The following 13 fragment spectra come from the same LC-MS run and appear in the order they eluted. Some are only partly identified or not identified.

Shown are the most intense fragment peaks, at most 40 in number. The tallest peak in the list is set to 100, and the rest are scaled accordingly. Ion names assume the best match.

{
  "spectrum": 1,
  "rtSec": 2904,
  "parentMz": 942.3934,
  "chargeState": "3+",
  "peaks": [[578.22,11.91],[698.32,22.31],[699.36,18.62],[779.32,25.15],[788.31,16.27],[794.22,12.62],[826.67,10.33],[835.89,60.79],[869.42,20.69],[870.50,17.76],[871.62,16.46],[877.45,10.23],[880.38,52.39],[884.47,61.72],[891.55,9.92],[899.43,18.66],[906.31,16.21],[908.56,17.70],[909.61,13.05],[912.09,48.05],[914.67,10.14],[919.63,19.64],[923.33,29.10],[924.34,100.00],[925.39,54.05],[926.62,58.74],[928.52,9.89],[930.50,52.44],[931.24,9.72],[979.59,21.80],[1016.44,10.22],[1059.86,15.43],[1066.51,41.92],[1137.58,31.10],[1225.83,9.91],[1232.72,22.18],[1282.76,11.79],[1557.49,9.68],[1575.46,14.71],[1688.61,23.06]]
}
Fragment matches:
- y5, 578.22
- y7 +SE, 794.22
- y8 +N, 908.56
- y9 +A, 979.59
- y10 +S, 1066.51
- y11 +A, 1137.58
- y16^2, 826.67
- b16, 1575.46
- b16^2, 788.31
- b17 +I, 1688.61
- b18^2 +A, 880.38
- b19^2 +S, 924.34
- b21^2 +AN, 1016.44
- b22^2 +S, 1059.86
- y8-NH3, 891.55
- y12-H2O, 1232.72
- b7-H2O, 698.32
- b10-NH3, 928.52
- b16-H2O^2, 779.32
- b17-H2O^2, 835.89
- y8 13C, 909.61
Top candidate: SNGVQDDGGDNDNDATIASANSESTENK
Probability correct: 0.90
Mods: none | Precursor error: +2.8 ppm | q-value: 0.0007 | Species: Saccharomyces cerevisiae

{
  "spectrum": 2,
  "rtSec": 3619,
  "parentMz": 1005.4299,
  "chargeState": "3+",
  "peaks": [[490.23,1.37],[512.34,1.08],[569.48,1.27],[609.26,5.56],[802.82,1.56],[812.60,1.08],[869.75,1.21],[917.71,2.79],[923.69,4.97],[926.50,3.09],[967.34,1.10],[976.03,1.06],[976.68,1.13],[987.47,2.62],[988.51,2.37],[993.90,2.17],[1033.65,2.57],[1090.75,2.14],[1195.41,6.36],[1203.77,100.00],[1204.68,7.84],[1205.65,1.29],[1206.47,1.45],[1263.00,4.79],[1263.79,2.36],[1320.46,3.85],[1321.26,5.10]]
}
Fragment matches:
- y22^2, 1321.26
- b22^2, 1263.00
Top candidate: NSGDDTSMLFQDDESDQKVPWEEDVK
Probability correct: 0.60

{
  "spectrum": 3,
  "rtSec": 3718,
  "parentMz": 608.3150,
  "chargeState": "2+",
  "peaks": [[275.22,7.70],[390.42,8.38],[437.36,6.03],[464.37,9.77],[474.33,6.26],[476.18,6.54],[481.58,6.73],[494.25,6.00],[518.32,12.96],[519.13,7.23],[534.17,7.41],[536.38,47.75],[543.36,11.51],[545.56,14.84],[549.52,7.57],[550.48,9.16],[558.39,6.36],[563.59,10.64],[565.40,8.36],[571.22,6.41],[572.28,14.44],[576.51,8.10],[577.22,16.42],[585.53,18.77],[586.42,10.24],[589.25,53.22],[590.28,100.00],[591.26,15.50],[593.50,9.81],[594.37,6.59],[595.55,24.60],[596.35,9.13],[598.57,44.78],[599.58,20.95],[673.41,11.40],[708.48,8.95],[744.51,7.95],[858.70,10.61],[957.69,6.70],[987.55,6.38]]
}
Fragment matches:
- y4, 474.33
- y5 +A, 545.56
- y6 +Q, 673.41
- y7 +A, 744.51
- y8 +N, 858.70
- y9 +E, 987.55
- y9^2, 494.25
- b5, 543.36
Top candidate: DLENAQADVLK
Probability correct: 0.90
Mods: none | Precursor error: +1.0 ppm | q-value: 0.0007 | Species: Saccharomyces cerevisiae

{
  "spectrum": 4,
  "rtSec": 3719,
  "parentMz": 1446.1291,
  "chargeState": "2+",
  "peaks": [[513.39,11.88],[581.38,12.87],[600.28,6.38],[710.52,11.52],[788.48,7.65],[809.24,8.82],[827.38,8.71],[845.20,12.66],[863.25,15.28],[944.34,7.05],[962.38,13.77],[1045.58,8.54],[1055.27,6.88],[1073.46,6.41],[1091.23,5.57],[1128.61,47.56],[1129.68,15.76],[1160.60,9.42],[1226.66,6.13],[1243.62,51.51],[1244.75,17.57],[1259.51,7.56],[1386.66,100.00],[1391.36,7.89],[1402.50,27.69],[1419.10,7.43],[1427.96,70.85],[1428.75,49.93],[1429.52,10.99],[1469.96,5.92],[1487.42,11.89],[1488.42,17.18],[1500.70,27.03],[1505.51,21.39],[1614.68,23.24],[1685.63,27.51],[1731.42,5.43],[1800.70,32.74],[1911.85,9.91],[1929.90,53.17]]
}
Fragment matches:
- y5, 513.39
- y6 +S, 600.28
- y8 +ST, 788.48
- y10 +QE, 1045.58
- y11 +D, 1160.60
- y13 +PE, 1386.66
- y14 +N, 1500.70
- y15 +N, 1614.68
- y16 +A, 1685.63
- y17 +D, 1800.70
- y18 +E, 1929.90
- b8, 863.25
- b9 +V, 962.38
- b10 +E, 1091.23
- b13 +DAN, 1391.36
- b14 +N, 1505.51
- y18-H2O, 1911.85
- b8-H2O, 845.20
- b9-H2O, 944.34
- b10-H2O, 1073.46
- b12-H2O, 1259.51
- b14-H2O, 1487.42
- b14-NH3, 1488.42
Top candidate: DTDTETTVVEDANNPEDQESTSPATPK
Probability correct: 0.90
Mods: none | Precursor error: -1.4 ppm | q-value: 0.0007 | Species: Saccharomyces cerevisiae

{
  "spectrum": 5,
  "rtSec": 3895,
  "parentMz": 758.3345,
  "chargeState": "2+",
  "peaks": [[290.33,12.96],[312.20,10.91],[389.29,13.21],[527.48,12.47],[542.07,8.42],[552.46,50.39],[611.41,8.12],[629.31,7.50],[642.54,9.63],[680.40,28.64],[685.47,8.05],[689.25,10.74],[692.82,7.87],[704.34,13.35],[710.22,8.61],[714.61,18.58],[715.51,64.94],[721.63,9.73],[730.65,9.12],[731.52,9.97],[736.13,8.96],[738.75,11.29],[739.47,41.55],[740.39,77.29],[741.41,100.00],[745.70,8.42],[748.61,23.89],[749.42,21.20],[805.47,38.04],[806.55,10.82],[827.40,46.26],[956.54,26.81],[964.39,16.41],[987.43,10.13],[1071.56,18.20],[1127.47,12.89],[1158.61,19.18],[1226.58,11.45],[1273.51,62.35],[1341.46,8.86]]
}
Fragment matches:
- y2 +DR, 290.33
- y3 +V, 389.29
- y4 +Y, 552.46
- y5 +Q, 680.40
- y6 +F, 827.40
- y7 +E, 956.54
- y8 +D, 1071.56
- y9 +S, 1158.61
- y10 +D, 1273.51
- b6, 689.25
- b8 +FQ, 964.39
- b9 +Y, 1127.47
- b10 +V, 1226.58
- y8-H2O^2, 527.48
- y11-H2O^2, 692.82
Top candidate: IEDSDEFQYVDR
Probability correct: 0.99
Mods: none | Precursor error: +1.3 ppm | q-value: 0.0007 | Species: Saccharomyces cerevisiae

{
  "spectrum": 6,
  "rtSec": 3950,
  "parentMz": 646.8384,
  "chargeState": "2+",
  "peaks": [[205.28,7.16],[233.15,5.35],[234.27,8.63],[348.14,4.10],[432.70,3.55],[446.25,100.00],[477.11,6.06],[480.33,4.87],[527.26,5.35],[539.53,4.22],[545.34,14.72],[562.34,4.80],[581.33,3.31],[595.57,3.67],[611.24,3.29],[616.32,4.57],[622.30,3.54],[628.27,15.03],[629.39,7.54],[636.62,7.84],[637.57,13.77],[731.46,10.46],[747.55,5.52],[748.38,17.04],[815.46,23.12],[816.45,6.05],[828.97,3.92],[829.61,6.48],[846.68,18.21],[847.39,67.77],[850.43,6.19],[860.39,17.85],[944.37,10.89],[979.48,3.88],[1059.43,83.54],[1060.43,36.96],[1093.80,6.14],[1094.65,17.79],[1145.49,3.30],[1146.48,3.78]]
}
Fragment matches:
- y2 +SK, 234.27
- y4 +PD, 446.25
- y5 +V, 545.34
- y6 +A, 616.32
- b6, 748.38
- b7 +V, 847.39
- b8 +P, 944.37
- b9 +D, 1059.43
- b10 +S, 1146.48
- y5-H2O, 527.26
- b6-NH3, 731.46
- b7-H2O, 829.61
- p-H2O^2, 637.57
- b9 13C, 1060.43
Top candidate: SRYNRAVPDSK
Probability correct: 0.99
Mods: none | Precursor error: -0.8 ppm | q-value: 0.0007 | Species: Saccharomyces cerevisiae

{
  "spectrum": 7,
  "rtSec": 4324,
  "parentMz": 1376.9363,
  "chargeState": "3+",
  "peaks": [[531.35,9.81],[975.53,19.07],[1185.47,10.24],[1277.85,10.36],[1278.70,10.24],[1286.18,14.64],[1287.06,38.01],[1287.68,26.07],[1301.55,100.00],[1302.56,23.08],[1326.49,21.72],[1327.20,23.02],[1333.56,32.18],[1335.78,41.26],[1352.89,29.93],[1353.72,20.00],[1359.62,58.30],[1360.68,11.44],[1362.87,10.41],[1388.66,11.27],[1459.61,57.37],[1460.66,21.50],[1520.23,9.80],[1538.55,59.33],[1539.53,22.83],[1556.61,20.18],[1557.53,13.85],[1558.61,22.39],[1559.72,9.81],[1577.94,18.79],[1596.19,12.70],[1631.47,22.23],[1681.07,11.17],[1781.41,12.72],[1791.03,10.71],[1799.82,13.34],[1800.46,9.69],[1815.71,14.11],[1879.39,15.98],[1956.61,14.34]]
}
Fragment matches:
- y5, 531.35
- y9, 975.53
- y12 +PND, 1301.55
- y13 +S, 1388.66
- y14 +A, 1459.61
- y15 +V, 1558.61
- y17 +EQ, 1815.71
- y24^2, 1287.06
- y25^2 +M, 1352.89
- y30^2, 1631.47
- y31^2 +V, 1681.07
- y37^3, 1333.56
- b14, 1556.61
- b23^2, 1286.18
- b24^2 +V, 1335.78
- b28^2, 1520.23
- b29^2 +D, 1577.94
- b33^2, 1799.82
- b36^2 +PSE, 1956.61
- b24-H2O^2, 1326.49
- y28^2 or b14-H2O, 1538.55
- y12 13C, 1302.56
- y14 13C, 1460.66
- b14 13C, 1557.53
- y15 13C, 1559.72
Top candidate: ENEPVAEVADENKMPEDTTDVEQVASPNDNESNPSEAK
Probability correct: 0.90
Mods: none | Precursor error: -0.1 ppm | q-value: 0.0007 | Species: Saccharomyces cerevisiae

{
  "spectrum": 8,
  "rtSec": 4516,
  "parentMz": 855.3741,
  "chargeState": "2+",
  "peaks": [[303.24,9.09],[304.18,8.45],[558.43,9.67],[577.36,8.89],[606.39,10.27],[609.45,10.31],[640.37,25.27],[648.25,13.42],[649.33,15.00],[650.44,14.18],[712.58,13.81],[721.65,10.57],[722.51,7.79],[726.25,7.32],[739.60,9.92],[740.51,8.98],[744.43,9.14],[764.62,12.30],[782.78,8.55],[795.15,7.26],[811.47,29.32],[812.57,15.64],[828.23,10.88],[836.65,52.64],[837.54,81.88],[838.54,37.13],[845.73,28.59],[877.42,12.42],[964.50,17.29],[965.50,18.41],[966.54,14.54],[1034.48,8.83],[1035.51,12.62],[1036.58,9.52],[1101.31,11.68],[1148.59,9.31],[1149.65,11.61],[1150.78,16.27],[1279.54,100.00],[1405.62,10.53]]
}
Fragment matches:
- y5, 609.45
- y7 +DI, 837.54
- y11, 1279.54
- y11^2, 640.37
- b7, 744.43
- b10 +EDI, 1101.31
- b7-H2O, 726.25
- y7 13C, 838.54
Top candidate: GDEEPSEEDIDFSIK
Probability correct: 0.90
Mods: none | Precursor error: +1.2 ppm | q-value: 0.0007 | Species: Saccharomyces cerevisiae

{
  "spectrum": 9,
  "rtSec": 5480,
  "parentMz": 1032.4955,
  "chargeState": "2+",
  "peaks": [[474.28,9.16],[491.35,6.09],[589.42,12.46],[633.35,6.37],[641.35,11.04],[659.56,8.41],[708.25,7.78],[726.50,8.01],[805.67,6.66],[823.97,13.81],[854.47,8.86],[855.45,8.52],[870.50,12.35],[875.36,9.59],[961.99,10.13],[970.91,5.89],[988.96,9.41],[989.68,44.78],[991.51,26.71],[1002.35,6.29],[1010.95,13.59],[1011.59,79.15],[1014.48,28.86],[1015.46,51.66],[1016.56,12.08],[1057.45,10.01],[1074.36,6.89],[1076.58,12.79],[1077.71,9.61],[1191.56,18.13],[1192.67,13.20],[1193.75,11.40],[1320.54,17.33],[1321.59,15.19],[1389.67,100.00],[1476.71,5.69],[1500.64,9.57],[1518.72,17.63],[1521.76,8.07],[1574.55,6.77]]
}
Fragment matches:
- y9, 1076.58
- y10 +D, 1191.56
- y11 +E, 1320.54
- y17^2, 988.96
- b7-H2O, 726.50
- a14, 1518.72
- y9 13C, 1077.71
- y10 13C, 1192.67
- y11 13C, 1321.59
Top candidate: SITEITVEDPNEAFDDLR
Probability correct: 0.60

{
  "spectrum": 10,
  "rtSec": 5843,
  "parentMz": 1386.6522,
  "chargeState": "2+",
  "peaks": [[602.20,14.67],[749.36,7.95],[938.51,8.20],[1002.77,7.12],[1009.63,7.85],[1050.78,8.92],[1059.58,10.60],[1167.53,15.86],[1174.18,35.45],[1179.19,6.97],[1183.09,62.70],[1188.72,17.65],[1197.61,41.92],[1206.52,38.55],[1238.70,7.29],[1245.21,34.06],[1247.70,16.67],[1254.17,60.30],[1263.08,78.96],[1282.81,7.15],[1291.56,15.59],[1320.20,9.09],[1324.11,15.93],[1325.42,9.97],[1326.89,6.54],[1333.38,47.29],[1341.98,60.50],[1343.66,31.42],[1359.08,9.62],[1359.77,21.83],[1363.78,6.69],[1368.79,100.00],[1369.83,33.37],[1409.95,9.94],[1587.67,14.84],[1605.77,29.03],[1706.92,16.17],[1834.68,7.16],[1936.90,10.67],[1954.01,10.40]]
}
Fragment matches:
- y16, 1605.77
- y17 +T, 1706.92
- y23^2, 1183.09
- y24^2 +E, 1247.70
- b6, 749.36
- b10, 1167.53
- b14, 1587.67
- b17 +HND, 1954.01
- b22^2, 1206.52
- b23^2 +L, 1263.08
- b24^2 +G, 1291.56
- b25^2 +T, 1341.98
- y23-H2O^2, 1174.18
- y24-H2O^2, 1238.70
- y25-H2O^2, 1320.20
- b12-H2O, 1359.77
- b24-H2O^2, 1282.81
- y19 or b17-NH3, 1936.90
Top candidate: DYEPLMSTETPLPLHNDNSGTVLGTA
Probability correct: 0.90
Mods: none | Precursor error: -2.2 ppm | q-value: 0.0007 | Species: Saccharomyces cerevisiae

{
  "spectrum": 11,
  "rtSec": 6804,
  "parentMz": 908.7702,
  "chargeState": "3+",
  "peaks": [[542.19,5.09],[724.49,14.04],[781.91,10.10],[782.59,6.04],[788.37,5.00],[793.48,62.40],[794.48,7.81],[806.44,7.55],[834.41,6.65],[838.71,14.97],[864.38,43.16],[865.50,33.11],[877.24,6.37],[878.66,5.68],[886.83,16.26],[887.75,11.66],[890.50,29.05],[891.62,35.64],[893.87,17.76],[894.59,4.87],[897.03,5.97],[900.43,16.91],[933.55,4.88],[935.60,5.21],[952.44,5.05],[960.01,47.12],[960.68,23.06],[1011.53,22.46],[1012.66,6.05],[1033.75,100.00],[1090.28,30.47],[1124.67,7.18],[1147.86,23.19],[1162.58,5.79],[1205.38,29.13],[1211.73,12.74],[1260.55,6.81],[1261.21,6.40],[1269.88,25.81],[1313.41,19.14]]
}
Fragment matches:
- y7, 834.41
- y8 +V, 933.55
- y13^2, 724.49
- y14^2 +D, 781.91
- y15^2 +L, 838.71
- y17^2 +DQ, 960.01
- y18^2 +F, 1033.75
- y19^2 +L, 1090.28
- y20^2 +D, 1147.86
- y21^2 +D, 1205.38
- y22^2 +E, 1269.88
- y23^2 +S, 1313.41
- b7, 806.44
- b10 +DQL, 1162.58
- b20^2, 1124.67
- b7-H2O, 788.37
- y16-H2O^2 or y16-NH3^2, 893.87
Top candidate: VSEDDLFDQLDSEGIKVDEIIC(cam)GK
Probability correct: 0.99
Mods: carbamidomethylation on C22 | Precursor error: +1.5 ppm | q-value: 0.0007 | Species: Saccharomyces cerevisiae

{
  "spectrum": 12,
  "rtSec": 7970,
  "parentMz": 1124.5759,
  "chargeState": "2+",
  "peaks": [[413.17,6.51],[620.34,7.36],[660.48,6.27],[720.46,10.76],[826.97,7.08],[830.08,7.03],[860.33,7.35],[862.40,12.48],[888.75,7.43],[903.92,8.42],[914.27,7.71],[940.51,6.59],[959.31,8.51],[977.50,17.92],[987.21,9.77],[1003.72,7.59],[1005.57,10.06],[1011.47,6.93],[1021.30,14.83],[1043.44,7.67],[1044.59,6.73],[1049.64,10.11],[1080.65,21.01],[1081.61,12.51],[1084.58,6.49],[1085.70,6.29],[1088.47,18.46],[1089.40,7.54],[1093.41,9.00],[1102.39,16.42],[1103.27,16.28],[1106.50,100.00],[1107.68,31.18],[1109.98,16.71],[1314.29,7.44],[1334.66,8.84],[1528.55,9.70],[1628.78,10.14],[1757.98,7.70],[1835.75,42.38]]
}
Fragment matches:
- y6, 620.34
- y8 +YM, 914.27
- y9 +E, 1043.44
- y12 +ALS, 1314.29
- y14 +TL, 1528.55
- y17 +PPL, 1835.75
- b4, 413.17
- b7 +PPL, 720.46
- b10 +TLA, 1005.57
- b13 +LSE, 1334.66
- b15 +YM, 1628.78
- b16 +E, 1757.98
- a10, 977.50
Top candidate: LADIPPLTLALSEYMENTSGL
Probability correct: 0.90
Mods: none | Precursor error: +1.2 ppm | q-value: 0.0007 | Species: Saccharomyces cerevisiae

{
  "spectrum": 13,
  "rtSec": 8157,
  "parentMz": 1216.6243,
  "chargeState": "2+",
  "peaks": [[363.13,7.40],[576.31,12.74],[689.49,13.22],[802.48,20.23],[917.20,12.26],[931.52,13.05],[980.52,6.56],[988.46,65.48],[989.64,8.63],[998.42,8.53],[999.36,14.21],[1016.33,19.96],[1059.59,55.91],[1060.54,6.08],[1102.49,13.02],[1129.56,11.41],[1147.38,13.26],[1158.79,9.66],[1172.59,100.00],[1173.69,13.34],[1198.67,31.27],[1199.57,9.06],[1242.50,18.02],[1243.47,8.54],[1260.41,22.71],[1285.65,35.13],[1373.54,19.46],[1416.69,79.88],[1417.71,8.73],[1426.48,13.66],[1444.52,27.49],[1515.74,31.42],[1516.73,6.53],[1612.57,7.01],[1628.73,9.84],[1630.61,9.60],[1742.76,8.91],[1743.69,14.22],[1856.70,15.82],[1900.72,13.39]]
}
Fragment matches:
- y3 +SEK, 363.13
- y5 +NV, 576.31
- y6 +L, 689.49
- y7 +L, 802.48
- y8 +E, 931.52
- y9 +G, 988.46
- y10 +A, 1059.59
- y11 +L, 1172.59
- y12 +I, 1285.65
- y13 +M, 1416.69
- y14 +V, 1515.74
- y15 +L, 1628.73
- y16 +N, 1742.76
- y18 +GT, 1900.72
- y21^2 +MGD, 1102.49
- b9, 917.20
- b10 +V, 1016.33
- b11 +M, 1147.38
- b12 +I, 1260.41
- b13 +L, 1373.54
- b14 +A, 1444.52
- b16 +GE, 1630.61
- b17 +L, 1743.69
- b18 +L, 1856.70
- b10-H2O, 998.42
- b10-NH3, 999.36
- b11-H2O, 1129.56
- b12-H2O, 1242.50
- b14-H2O, 1426.48
- b16-H2O, 1612.57
- y9 13C, 989.64
- y10 13C, 1060.54
- y11 13C, 1173.69
- y13 13C, 1417.71
- y14 13C, 1516.73
Top candidate: IDMGDGTNLVMILAGELLNVSEK
Probability correct: 0.99
Mods: none | Precursor error: +0.1 ppm | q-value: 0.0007 | Species: Saccharomyces cerevisiae

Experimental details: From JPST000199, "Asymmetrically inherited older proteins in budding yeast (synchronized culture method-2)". Material from Saccharomyces cerevisiae was analysed. The sample: run type: fraction series; material: daughter cells; time: one synchronized cell cycle from virgin G1 cells; fraction: 1. Proteins were cut into peptides with trypsin. Acquisition instrument: LTQ Orbitrap. MS2 resolution: low (0.5 m/z tolerance).